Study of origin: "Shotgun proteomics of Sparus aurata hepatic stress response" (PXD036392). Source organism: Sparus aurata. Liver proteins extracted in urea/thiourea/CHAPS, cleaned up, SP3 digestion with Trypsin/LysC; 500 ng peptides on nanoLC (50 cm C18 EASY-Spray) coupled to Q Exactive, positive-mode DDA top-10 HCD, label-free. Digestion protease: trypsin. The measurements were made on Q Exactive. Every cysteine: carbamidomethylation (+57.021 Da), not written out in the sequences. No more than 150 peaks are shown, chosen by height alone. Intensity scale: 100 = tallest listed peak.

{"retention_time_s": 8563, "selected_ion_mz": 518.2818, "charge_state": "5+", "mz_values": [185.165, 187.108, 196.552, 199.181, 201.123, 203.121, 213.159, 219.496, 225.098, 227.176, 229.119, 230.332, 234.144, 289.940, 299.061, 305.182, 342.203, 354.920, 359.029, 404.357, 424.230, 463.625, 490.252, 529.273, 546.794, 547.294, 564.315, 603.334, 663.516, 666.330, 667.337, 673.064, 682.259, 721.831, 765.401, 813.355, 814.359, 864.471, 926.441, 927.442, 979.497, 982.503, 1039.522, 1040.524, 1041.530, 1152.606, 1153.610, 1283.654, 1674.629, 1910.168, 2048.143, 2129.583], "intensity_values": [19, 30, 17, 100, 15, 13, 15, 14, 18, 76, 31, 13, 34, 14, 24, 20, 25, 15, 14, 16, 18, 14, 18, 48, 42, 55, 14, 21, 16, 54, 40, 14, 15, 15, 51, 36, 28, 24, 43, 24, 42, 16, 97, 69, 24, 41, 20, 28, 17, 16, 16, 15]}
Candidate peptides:
  LLIDTAHSMGIMVLLDVVHSHASK - 99%
Calculated monoisotopic mass: 2586.3662 Da
Share of listed intensity explained: 70%
Bonds covered: 14 of 23
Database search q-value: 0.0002
Protein's organism: Sparus aurata
Order not shown by the fragments: I3-M9, S20-H21, S23-K24
Identified fragments: 199.181 a2, 1039.522 b10, 227.176 b2, 1040.524 b10 13C, 547.294 y10++ 13C, 666.330 y6, 765.401 y7, 529.273 y5, 546.794 y10++, 979.497 y9, 1152.606 b11, 667.337 y6 13C, 234.144 y2, 229.119 int. ID, 1283.654 b12, 342.203 int. LID, 864.471 y8, 1041.530 b10 13C2, 603.334 y11++, 1153.610 b11 13C, 305.182 y3, 185.165 int. VL-CO, 490.252 y9++, 225.098 int. HS, 424.230 y4-H2O, 982.503 b9, 213.159 int. VL, 201.123 int. ID-CO